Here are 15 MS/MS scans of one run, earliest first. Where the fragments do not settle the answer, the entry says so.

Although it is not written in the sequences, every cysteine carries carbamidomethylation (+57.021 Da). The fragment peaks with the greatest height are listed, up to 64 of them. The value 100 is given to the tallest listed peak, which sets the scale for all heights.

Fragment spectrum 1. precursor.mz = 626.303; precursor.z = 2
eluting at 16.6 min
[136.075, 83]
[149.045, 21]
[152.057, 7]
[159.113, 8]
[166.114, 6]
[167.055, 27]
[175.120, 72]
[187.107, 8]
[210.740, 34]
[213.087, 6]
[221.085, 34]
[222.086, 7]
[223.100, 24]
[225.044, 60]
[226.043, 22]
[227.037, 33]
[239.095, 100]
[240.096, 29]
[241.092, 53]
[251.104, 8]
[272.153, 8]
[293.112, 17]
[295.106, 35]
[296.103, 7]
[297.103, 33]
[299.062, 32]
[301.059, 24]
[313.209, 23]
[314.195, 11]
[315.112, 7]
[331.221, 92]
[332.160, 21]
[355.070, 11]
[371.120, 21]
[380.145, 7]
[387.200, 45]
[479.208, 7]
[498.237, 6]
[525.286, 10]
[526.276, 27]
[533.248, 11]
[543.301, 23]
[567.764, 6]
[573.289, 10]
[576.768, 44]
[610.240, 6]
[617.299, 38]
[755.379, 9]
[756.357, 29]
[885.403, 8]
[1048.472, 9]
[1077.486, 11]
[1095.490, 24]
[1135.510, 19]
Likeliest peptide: VSYETEPDRR - 0.99
Source protein: Cold-shock family protein (BruAb1_1506, Q57C00); Measured neutral mass: 1250.591 Da; Order taken from the database: Y3-E4, T5-E6, P7-D8
Interpreted peaks: 136.075 immonium Y, 159.113 a2, 175.120 y1, 187.107 b2, 213.087 int. PD, 251.104 int. SY, 293.112 int. YE, 313.209 y2-H2O, 314.195 y2-NH3, 331.221 y2, 332.160 b3-H2O, 380.145 int. SYE, 387.200 y6++, 479.208 b4, 525.286 y4-H2O, 526.276 y4-NH3, 533.248 y8++, 543.301 y4, 567.764 y9-H2O++, 576.768 y9++, 617.299 p-H2O++, 755.379 y6-H2O, 756.357 y6-NH3, 885.403 y7-NH3, 1048.472 y8-NH3, 1077.486 b9, 1135.510 y9-NH3

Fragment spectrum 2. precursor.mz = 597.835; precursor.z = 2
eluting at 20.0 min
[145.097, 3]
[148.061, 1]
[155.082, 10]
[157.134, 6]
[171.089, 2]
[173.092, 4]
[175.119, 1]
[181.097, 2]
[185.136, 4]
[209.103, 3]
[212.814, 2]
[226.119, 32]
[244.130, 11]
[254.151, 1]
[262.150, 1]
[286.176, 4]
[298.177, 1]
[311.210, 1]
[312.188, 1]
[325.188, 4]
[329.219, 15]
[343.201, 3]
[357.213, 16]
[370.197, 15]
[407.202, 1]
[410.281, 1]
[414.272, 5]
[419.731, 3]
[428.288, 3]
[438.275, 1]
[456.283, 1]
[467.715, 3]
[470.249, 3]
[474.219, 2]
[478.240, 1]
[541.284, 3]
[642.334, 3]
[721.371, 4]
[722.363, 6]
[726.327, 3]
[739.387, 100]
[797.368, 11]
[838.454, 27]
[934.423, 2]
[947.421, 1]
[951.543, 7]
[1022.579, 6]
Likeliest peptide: ATAIVPTAHASR - 0.99
Source protein: DUF2218 domain-containing protein (BruAb1_1279, Q57CL8); Measured neutral mass: 1193.655 Da; Order taken from the database: A1-T2, H9-A10
Interpreted peaks: 145.097 a2, 155.082 b2-H2O, 173.092 b2, 175.119 y1, 209.103 int. AH, 226.119 b3-H2O, 244.130 b3, 262.150 y2, 286.176 int. TAI, 298.177 int. VPT, 329.219 a4, 357.213 b4, 370.197 y7++, 407.202 int. PTAH, 419.731 y8++, 428.288 a5, 438.275 b5-H2O, 456.283 b5, 470.249 y4, 478.240 int. PTAHA, 541.284 y5, 642.334 y6, 721.371 y7-H2O, 722.363 y7-NH3, 739.387 y7, 838.454 y8, 951.543 y9, 1022.579 y10

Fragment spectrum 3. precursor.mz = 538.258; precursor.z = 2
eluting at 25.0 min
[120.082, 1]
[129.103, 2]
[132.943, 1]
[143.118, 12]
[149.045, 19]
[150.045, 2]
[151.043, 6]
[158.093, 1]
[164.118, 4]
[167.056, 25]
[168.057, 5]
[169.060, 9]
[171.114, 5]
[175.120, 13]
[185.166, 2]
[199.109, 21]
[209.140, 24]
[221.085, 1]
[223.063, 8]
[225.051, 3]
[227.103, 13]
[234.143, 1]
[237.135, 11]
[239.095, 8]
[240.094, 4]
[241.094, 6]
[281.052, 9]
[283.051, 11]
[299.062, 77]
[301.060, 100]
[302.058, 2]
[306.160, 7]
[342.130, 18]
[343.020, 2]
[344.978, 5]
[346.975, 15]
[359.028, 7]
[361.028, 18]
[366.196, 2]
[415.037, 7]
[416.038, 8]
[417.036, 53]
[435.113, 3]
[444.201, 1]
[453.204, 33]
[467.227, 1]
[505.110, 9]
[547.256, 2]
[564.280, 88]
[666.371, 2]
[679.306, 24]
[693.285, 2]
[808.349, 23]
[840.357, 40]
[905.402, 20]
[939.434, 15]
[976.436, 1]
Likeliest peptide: VAPEDPYER - 0.99
Source protein: PmbA (pmbA, Q579N4); Measured neutral mass: 1074.501 Da; Order taken from the database: Y7-E8
Interpreted peaks: 143.118 a2, 158.093 y1-NH3, 171.114 b2, 175.120 y1, 342.130 int. PED, 444.201 y7-H2O++, 453.204 y7++, 467.227 y3, 547.256 y4-NH3, 564.280 y4, 679.306 y5, 808.349 y6, 905.402 y7, 976.436 y8

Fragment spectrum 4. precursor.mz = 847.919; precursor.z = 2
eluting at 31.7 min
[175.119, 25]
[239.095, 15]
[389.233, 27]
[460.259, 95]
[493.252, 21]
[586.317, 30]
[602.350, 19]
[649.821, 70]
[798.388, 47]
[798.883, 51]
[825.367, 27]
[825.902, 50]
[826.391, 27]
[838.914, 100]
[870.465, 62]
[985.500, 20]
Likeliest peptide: VPAETPDDAGRPQWR - 0.90
Source protein: Conserved domain protein (BruAb1_0660, Q57E99); Measured neutral mass: 1693.823 Da; Order taken from the database: P2-E4, T5-D7, A9-R11, P12-W14
Interpreted peaks: 175.119 y1, 493.252 y8++, 586.317 y4, 649.821 y11++, 798.388 y14++, 825.367 b8, 838.914 p-H2O++, 870.465 y7, 985.500 y8

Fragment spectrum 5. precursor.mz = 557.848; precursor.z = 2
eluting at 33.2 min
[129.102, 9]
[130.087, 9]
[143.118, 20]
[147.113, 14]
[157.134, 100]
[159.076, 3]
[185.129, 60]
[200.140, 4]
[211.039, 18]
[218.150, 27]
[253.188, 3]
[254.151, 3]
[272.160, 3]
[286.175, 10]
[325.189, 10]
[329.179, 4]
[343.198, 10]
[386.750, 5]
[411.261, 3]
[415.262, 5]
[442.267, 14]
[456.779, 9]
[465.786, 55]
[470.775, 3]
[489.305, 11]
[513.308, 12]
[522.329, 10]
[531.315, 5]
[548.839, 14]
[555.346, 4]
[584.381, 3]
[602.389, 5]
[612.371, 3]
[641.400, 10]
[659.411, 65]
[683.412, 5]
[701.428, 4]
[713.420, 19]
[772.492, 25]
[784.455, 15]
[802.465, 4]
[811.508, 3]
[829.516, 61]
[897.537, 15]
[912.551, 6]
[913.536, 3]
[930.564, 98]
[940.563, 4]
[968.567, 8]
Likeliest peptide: LALAEKTLGAK - 0.85
Source protein: SoxG, sarcosine oxidase, gamma subunit (soxG, Q57FF0); Measured neutral mass: 1113.681 Da; Order taken from the database: L1-A2, L3-K6, T7-G9
Interpreted peaks: 129.102 y1-H2O, 130.087 y1-NH3, 147.113 y1, 157.134 a2, 185.129 b2, 200.140 y2-H2O, 218.150 y2, 254.151 int. TLG-H2O, 272.160 int. TLG, 343.198 int. TLGA, 442.267 int. LAEK, 456.779 y9-H2O++, 465.786 y9++, 489.305 y5, 548.839 p-H2O++, 897.537 b9, 912.551 y9-H2O, 913.536 y9-NH3, 930.564 y9

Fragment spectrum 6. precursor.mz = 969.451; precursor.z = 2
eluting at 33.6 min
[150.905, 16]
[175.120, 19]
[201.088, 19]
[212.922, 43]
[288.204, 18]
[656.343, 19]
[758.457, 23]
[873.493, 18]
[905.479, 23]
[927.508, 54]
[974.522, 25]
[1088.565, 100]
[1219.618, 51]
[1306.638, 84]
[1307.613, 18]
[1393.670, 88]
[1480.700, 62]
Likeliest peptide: AEEQSSSMNTDQQTIIR - 0.99
Source protein: Uncharacterized protein (BruAb1_1602, Q57BQ9); Measured neutral mass: 1936.887 Da; Order taken from the database: A1-E2, E3-Q4, Q12-I15
Interpreted peaks: 175.120 y1, 201.088 b2, 288.204 y2, 758.457 y6, 873.493 y7, 974.522 y8, 1088.565 y9, 1219.618 y10, 1306.638 y11, 1393.670 y12, 1480.700 y13

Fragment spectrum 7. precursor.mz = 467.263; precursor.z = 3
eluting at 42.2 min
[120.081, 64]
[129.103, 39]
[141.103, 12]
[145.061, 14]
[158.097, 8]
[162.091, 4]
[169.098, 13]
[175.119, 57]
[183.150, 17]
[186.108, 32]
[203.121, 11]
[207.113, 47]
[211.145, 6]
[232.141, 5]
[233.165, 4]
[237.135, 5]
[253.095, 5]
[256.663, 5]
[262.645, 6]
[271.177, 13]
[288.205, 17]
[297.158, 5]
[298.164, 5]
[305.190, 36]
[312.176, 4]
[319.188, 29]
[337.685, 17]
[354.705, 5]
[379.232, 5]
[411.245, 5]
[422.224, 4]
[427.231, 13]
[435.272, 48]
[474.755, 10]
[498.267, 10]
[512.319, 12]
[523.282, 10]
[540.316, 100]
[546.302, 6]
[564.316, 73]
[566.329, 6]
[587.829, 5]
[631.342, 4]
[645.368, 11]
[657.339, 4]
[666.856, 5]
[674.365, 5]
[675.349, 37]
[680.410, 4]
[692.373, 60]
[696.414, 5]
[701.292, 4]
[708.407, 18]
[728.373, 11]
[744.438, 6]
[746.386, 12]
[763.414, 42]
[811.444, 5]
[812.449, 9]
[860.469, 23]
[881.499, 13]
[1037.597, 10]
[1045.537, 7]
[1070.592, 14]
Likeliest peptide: SGGKPLPAQEFLR - 0.99
Source protein: Methionyl-tRNA formyltransferase (fmt, Q576T0); Measured neutral mass: 1398.767 Da; Order taken from the database: S1-G2, G3-K4
Interpreted peaks: 120.081 immonium F, 141.103 int. PA-CO, 145.061 b2, 169.098 int. PA, 175.119 y1, 183.150 int. PL-CO, 211.145 int. PL, 271.177 y2-NH3, 288.205 y2, 297.158 int. PAQ, 319.188 b7++, 337.685 y5-H2O++, 354.705 b8++, 379.232 int. PLPA, 422.224 y7-NH3++, 427.231 b5, 435.272 y3, 512.319 a6, 540.316 b6, 546.302 y4-H2O, 564.316 y4, 674.365 y5-H2O, 675.349 y5-NH3, 680.410 a8, 692.373 y5, 708.407 b8, 746.386 y6-NH3, 763.414 y6, 860.469 y7, 1070.592 y9

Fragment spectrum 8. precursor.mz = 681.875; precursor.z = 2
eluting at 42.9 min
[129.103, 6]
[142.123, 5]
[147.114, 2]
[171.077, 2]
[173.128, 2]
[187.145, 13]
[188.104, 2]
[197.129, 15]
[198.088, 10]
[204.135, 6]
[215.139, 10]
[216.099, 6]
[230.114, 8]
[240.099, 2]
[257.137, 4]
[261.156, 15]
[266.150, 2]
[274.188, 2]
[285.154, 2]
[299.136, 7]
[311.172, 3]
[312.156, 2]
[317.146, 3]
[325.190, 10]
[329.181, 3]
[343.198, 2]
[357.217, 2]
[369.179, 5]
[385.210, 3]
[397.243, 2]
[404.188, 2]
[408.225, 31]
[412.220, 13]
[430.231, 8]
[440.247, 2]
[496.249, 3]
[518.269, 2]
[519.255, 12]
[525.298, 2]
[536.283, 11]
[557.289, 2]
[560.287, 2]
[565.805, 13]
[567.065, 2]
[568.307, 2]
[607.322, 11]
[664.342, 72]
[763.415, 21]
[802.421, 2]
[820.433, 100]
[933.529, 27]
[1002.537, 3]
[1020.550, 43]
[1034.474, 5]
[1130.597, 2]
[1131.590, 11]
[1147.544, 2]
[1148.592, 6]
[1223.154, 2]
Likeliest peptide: LTQSLGVGAQFGGK - 0.99
Source protein: Fumarate hydratase class I (fumB, Q57DG1); Measured neutral mass: 1361.735 Da; Order taken from the database: L1-T2
Interpreted peaks: 129.103 y1-H2O, 147.114 y1, 187.145 a2, 188.104 int. QS-CO, 197.129 b2-H2O, 198.088 int. QS-H2O, 204.135 y2, 215.139 b2, 216.099 int. QS, 230.114 int. TQ, 261.156 y3, 285.154 int. GVGA, 299.136 int. TQS-H2O, 311.172 int. QSL-H2O, 317.146 int. TQS, 325.190 b3-H2O, 329.181 int. QSL, 343.198 b3, 357.217 int. SLGV, 408.225 y4, 412.220 b4-H2O, 430.231 b4, 519.255 y5-NH3, 536.283 y5, 565.805 y12-H2O++, 607.322 y6, 664.342 y7, 763.415 y8, 820.433 y9, 1002.537 y11-H2O, 1020.550 y11, 1130.597 y12-H2O, 1131.590 y12-NH3

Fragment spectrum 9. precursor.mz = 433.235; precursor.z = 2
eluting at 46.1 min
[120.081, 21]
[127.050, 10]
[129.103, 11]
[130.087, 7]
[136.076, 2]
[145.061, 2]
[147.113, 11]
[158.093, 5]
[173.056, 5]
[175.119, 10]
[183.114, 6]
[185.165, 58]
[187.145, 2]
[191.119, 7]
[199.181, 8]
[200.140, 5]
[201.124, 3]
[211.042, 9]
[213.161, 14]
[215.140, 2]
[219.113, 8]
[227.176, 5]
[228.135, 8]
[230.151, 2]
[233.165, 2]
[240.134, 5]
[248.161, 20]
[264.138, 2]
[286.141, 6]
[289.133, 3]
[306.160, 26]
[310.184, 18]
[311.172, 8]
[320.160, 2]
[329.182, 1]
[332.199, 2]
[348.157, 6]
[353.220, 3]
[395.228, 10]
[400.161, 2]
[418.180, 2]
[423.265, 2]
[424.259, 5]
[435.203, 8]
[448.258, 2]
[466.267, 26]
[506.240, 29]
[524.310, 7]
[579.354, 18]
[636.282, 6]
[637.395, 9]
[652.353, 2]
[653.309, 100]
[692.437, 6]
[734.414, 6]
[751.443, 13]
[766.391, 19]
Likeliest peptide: VLFAEMR - 0.99
Source protein: PtrB, protease (ptrB, Q57EG6); Measured neutral mass: 864.455 Da; Order taken from the database: none
Interpreted peaks: 120.081 immonium F, 158.093 y1-NH3, 175.119 y1, 185.165 a2, 191.119 int. FA-CO, 213.161 b2, 219.113 int. FA, 289.133 y2-NH3, 306.160 y2, 332.199 int. LFA, 348.157 int. FAE, 418.180 y3-NH3, 435.203 y3, 506.240 y4, 636.282 y5-NH3, 653.309 y5, 766.391 y6
Probable second peptide in the scan: GDLIAFTK (2+), giving 147.113 y1, 173.056 b2, 248.161 y2, 286.141 b3, 395.228 y3, 466.267 y4, 579.354 y5, 692.437 y6

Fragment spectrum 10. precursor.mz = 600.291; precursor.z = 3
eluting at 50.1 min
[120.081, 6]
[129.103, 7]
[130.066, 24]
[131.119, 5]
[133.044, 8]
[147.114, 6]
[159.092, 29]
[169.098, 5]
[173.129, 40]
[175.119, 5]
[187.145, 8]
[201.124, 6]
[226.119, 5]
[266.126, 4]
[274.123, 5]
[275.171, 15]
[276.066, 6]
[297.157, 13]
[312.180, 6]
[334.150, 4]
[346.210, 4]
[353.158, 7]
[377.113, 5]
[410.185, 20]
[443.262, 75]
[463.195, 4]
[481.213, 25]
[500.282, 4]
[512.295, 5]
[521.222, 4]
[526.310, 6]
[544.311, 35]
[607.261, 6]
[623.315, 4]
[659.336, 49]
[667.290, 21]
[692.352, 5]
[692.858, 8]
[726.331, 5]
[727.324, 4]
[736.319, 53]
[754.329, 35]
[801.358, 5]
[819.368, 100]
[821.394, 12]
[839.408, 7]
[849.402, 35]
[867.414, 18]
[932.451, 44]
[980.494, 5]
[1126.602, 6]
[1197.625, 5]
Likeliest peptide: SQHGAWSILCDTPAGAK - 0.99
Source protein: Invasion associated locus B family protein (BruAb1_0488, Q57EQ1); Measured neutral mass: 1797.851 Da; Order taken from the database: S1-H3, G15-A16
Interpreted peaks: 129.103 y1-H2O, 133.044 immonium C(cam), 147.114 y1, 159.092 immonium W, 169.098 int. PA, 201.124 y2-NH3, 226.119 int. PAG, 266.126 int. QH, 274.123 int. LC, 275.171 y3, 276.066 int. CD, 297.157 int. PAGA, 334.150 b6++, 346.210 y4, 353.158 b3, 377.113 int. CDT, 410.185 b4, 443.262 y5, 481.213 b5, 544.311 y6, 659.336 y7, 667.290 b6, 726.331 a7, 727.324 b13++, 736.319 b7-H2O, 754.329 b7, 801.358 y8-H2O, 819.368 y8, 849.402 b8-H2O, 867.414 b8, 932.451 y9, 980.494 b9

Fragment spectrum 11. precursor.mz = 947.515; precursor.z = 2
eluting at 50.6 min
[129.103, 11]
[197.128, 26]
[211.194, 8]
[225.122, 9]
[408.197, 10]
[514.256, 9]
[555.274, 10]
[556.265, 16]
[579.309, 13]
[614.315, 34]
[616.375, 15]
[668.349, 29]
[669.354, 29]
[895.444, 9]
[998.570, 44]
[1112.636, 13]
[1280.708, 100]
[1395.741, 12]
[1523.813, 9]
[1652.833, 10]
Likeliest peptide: KIEQDPANPVWLQTVR - 0.90
Source protein: Flagellar transcriptional regulator FtcR (BruAb1_1512, Q57BZ4); Measured neutral mass: 1893.015 Da; Order taken from the database: K1-I2, P6-A7, P9-W11, L12-R16
Interpreted peaks: 197.128 int. PV, 614.315 b5, 616.375 y5, 998.570 y8, 1112.636 y9, 1280.708 y11, 1395.741 y12, 1523.813 y13, 1652.833 y14

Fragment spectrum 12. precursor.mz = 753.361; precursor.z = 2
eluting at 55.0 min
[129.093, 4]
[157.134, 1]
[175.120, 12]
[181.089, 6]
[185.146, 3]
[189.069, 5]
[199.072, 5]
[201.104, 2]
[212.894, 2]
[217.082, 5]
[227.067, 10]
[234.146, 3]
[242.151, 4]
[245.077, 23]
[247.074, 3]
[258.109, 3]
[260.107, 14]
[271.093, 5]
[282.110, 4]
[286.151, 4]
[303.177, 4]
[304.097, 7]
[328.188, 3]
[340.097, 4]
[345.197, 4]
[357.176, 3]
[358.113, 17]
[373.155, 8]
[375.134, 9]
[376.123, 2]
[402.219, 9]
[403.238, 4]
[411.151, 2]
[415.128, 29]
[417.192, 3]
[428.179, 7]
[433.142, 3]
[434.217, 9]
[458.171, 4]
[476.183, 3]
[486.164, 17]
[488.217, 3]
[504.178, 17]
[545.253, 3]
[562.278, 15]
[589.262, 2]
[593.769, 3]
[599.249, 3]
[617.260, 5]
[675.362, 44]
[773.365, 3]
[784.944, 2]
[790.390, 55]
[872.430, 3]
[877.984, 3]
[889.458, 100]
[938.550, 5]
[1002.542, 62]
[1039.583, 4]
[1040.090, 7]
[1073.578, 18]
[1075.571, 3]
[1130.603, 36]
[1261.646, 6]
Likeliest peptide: EDMGAIVDIQMQR - 0.99
Source protein: Chaperone protein ClpB (clpB, Q57B27); Measured neutral mass: 1504.707 Da; Order taken from the database: E1-D2
Interpreted peaks: 175.120 y1, 189.069 int. MG, 217.082 a2, 227.067 b2-H2O, 242.151 int. IQ, 245.077 b2, 247.074 int. DM, 260.107 int. QM, 286.151 y2-NH3, 303.177 y2, 304.097 int. DMG, 328.188 int. IVD, 357.176 int. DIQ, 358.113 b3-H2O, 375.134 int. DMGA, 376.123 b3, 415.128 b4-H2O, 417.192 y3-NH3, 433.142 b4, 434.217 y3, 476.183 a5, 486.164 b5-H2O, 488.217 int. DIQM, 504.178 b5, 545.253 y4-NH3, 562.278 y4, 589.262 a6, 599.249 b6-H2O, 617.260 b6, 675.362 y5, 773.365 y6-NH3, 790.390 y6, 872.430 y7-NH3, 889.458 y7, 1002.542 y8, 1073.578 y9, 1130.603 y10, 1261.646 y11

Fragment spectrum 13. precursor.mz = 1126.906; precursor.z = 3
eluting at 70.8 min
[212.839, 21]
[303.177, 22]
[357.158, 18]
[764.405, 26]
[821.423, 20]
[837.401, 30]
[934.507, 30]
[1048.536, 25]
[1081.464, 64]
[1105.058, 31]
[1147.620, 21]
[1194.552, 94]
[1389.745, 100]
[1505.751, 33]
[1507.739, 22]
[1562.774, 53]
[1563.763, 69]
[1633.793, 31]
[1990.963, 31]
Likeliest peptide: NVHLSGGVGIGGVLEPMQAGPTIIEDNCFIGAR - 0.90
Source protein: 2,3,4,5-tetrahydropyridine-2,6-dicarboxylate N-succinyltransferase (dapD, Q576T5); Measured neutral mass: 3377.696 Da; Order taken from the database: N1-V8, G11-V13, L14-E15, P16-Q18, A19-I23, E25-D26, N27-I30, G31-R33
Interpreted peaks: 303.177 y3, 357.158 int. PMQ, 764.405 b8, 821.423 b9, 837.401 y7, 934.507 b10, 1081.464 y9, 1147.620 b13, 1194.552 y10, 1389.745 b15, 1633.793 y15

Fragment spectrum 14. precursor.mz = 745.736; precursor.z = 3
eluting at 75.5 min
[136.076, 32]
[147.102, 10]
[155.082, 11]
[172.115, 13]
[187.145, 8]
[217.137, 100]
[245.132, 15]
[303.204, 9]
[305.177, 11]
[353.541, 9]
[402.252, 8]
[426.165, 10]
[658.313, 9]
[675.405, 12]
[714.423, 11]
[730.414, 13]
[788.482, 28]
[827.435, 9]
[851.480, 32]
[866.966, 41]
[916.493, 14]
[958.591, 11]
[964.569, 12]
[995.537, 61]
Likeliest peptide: QADGAVLATYGETAVLATVVSAK - 0.60
Measured neutral mass: 2234.186 Da
Interpreted peaks: 136.076 immonium Y, 305.177 y3, 426.165 b5-NH3, 675.405 y7, 788.482 y8, 827.435 b9, 958.591 y10

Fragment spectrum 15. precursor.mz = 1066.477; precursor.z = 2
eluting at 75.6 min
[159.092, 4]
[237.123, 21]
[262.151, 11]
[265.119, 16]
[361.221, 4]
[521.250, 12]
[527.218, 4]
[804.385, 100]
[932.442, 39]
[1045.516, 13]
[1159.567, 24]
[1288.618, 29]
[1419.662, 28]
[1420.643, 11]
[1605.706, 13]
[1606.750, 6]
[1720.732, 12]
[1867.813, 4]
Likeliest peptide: TYFDWMENIQPWCVSR - 0.99
Source protein: Valine--tRNA ligase (valS, Q57DG5); Measured neutral mass: 2130.939 Da; Order taken from the database: T1-Y2, P11-W12, S15-R16
Interpreted peaks: 159.092 immonium W, 237.123 a2, 262.151 y2, 265.119 b2, 361.221 y3, 521.250 y4, 527.218 b4, 804.385 y6, 932.442 y7, 1045.516 y8, 1159.567 y9, 1288.618 y10, 1419.662 y11, 1605.706 y12, 1720.732 y13, 1867.813 y14

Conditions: In terms of species, the sample is from Brucella abortus. Cells were washed, sonicated in lysis buffer, then proteins were reduced, alkylated and trypsin-digested in solution. Nano-LC C18, 195 min gradient, Q Exactive HF, data-dependent top-15 HCD, label-free quantification with Proteome Discoverer/SEQUEST. Sample conditions: strain: 104-M; material: cells. Peptides were produced with trypsin as the protease.